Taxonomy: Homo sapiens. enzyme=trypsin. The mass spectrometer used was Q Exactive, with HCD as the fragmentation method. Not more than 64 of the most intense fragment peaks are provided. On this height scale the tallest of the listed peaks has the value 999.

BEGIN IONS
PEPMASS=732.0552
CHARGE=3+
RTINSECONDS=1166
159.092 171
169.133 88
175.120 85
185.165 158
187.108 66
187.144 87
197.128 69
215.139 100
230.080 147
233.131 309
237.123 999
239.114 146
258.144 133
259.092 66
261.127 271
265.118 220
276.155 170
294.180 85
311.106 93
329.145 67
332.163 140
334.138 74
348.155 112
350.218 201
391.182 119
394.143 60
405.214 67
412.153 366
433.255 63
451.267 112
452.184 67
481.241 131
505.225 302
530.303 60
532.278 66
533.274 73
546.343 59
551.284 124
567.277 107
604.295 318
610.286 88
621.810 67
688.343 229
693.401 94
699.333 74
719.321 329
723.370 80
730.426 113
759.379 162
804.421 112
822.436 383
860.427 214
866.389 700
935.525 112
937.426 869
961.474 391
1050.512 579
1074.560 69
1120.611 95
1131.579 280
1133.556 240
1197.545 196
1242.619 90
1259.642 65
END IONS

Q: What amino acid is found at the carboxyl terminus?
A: K, that is, lysine.

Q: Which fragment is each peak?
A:
mz,ion
185.17,a2
294.18,y2
350.22,b3
405.21,y3-NH3
433.26,b4-H2O
451.27,b4
481.24,y8++
533.27,y4-H2O
546.34,b5-H2O
551.28,y4
621.81,y11-NH3++
688.34,y5
693.40,b6
759.38,y6
804.42,b7-H2O
822.44,b7
860.43,y7
935.53,b8
961.47,y8
1074.56,y9
1120.61,b10
1131.58,y10
1242.62,y11-NH3
1259.64,y11

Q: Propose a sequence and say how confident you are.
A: IVHTIEEIQGLTTAHEQFK
Confidence in the match: high

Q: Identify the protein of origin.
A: Alpha-actinin-1 (ACTN1, P12814), residues 537 to 555.